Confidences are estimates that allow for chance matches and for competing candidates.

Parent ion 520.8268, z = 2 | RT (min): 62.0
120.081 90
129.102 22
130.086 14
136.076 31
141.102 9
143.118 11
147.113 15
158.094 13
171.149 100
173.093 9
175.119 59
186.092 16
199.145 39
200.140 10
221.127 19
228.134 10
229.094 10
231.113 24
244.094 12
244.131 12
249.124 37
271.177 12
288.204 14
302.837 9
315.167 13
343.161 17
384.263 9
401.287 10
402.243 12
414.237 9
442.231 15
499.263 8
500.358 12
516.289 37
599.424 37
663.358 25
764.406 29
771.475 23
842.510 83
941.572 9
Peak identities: {"175.119": "y1 +R", "288.204": "y2 +I", "401.287": "y3 +I", "500.358": "y4 +V", "599.424": "y5 +V", "771.475": "y7 +GD", "842.510": "y8 +A", "941.572": "y9 +V", "199.145": "b2 +VV", "442.231": "b5 +AGD", "158.094": "y1-NH3", "271.177": "y2-NH3", "384.263": "y3-NH3", "171.149": "a2", "414.237": "a5", "228.134": "internal-VAG", "244.094": "internal-AGD", "343.161": "internal-VAGD"}
Assignment: VVAGDVVIIR (99%)
Calculated monoisotopic mass: 1039.6390 Da | Error: +0.1 ppm | Matched intensity: 51% | Cleavages seen: 8 of 9 | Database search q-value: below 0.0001 | Stretches of unproven order: G4-D5

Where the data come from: The study's record names Candida albicans and Proteus mirabilis HI4320. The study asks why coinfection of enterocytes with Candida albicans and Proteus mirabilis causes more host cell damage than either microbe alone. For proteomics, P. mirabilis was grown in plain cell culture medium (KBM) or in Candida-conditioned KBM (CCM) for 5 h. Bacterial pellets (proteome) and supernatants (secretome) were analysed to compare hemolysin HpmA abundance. Pellets were bead-beaten in SDS lysis buffer; supernatants were concentrated on C4 SPE. Proteins were reduced, alkylated, acetone-precipitated and digested with trypsin/LysC. Nano-LC on a 50 cm C18 column, positive ESI, Q Exactive HF data-dependent Top15 HCD, label-free. Conditions of this sample: strain: HI4320; medium: KBM cell culture medium; treatment: none (unconditioned medium); time: 5 h. Enzyme used for proteolysis: trypsin. The data come from Q Exactive HF.